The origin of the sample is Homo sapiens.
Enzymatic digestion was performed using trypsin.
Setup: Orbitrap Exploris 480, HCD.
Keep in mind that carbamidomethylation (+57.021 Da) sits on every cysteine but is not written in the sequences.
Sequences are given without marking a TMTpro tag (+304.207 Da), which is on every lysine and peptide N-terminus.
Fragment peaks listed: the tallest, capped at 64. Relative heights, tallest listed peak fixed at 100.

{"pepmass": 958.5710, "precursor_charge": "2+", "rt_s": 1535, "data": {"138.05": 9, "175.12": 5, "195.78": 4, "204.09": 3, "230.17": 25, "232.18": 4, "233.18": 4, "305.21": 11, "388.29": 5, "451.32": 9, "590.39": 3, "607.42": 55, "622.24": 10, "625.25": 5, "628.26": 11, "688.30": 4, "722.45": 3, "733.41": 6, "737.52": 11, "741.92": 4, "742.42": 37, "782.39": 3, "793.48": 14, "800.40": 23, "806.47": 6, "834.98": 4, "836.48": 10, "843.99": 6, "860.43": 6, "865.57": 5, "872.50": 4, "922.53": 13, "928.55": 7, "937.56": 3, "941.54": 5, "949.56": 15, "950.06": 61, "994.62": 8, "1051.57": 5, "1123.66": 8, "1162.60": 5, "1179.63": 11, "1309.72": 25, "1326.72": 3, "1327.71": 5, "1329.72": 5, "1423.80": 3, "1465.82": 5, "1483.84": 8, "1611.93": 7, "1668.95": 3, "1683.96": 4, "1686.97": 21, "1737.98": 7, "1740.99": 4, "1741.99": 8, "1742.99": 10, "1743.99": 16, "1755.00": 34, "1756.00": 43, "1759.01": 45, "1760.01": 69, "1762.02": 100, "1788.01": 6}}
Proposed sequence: KQEEADRK (prob. 99%)
Modified residues: only the fixed ones; Chemical formula: C64[13C]21H145N17[15N]6O25; Theoretical neutral mass: 1915.1309 Da; Precursor error: -1.8 ppm; Protein: Caldesmon (CALD1, Q05682); Taxon: Homo sapiens; Measured neutral mass: 1915.127 Da; Order not shown by the fragments: none
Peak labels:
305.21  intact tag
451.32  y1
590.39  y2-NH3
607.42  y2
722.45  y3
733.41  b7(2+)
737.52  b1
793.48  y4
865.57  b2
922.53  y5
949.56  prec-H2O(2+)
950.06  prec-NH3(2+)
994.62  b3
1051.57  y6
1123.66  b4
1162.60  y7-NH3
1179.63  y7
1309.72  b6
1465.82  b7